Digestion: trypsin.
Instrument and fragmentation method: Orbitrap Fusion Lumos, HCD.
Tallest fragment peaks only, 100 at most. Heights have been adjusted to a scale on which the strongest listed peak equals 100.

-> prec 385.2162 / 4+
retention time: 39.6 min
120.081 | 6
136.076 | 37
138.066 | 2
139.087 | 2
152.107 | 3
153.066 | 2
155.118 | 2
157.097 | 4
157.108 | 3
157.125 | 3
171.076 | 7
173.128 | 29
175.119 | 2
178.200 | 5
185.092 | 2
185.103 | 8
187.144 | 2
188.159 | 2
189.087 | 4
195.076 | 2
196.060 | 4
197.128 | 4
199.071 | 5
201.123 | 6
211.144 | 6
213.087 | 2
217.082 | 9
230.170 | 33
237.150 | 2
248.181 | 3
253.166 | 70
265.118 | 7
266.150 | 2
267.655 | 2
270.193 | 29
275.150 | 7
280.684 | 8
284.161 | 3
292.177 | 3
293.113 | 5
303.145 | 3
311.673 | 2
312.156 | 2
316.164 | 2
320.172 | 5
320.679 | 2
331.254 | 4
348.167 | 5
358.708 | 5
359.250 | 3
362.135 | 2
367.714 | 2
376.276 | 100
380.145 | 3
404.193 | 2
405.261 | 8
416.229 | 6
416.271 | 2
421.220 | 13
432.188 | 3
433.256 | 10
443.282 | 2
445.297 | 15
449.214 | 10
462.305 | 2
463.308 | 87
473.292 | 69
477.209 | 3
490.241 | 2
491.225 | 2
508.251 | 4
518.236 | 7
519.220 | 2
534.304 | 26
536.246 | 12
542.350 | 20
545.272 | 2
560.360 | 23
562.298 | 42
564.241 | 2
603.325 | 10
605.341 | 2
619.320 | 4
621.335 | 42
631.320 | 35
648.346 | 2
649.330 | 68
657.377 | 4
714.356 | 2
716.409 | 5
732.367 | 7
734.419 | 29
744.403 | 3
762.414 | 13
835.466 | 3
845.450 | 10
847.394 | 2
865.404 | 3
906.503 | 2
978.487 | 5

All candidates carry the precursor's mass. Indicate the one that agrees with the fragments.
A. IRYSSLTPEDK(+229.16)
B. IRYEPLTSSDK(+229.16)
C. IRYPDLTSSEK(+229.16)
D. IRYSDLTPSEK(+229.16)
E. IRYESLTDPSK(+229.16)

Option E, IRYESLTDPSK(+229.16). Matched b and y ions: 3 for A, 4 for B, 4 for C, 4 for D and 10 for E.

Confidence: 99%
Ion assignments: Y immonium (136.076), int. PS-CO (157.097), int. SL-CO (173.128), int. PS (185.092), int. ES-CO (189.087), int. ES-H2O (199.071), int. SL (201.123), int. DP (213.087), int. ES (217.082), cleaved tag (230.170), b2-NH3 (253.166), int. YE-CO (265.118), b2 (270.193), y3^2+ (280.684), int. RY-CO (292.177), int. YE (293.113), b5-H2O^2+ (316.164), int. RY (320.172), y1-NH3 (359.250), int. YES-H2O (362.135), y1 (376.276), int. YES (380.145), a3 (405.261), b3-NH3 (416.229), b3 (433.256), y2-H2O (445.297), int. RYE (449.214), y2 (463.308), a4 (534.304), int. RYES (536.246), y3-H2O (542.350), b4-NH3 (545.272), y3 (560.360), b4 (562.298), a5 (621.335), b5-H2O (631.320), b5 (649.330), y4-H2O (657.377), a6 (734.419), b6-H2O (744.403), b6 (762.414), b7-H2O (845.450), b8 (978.487)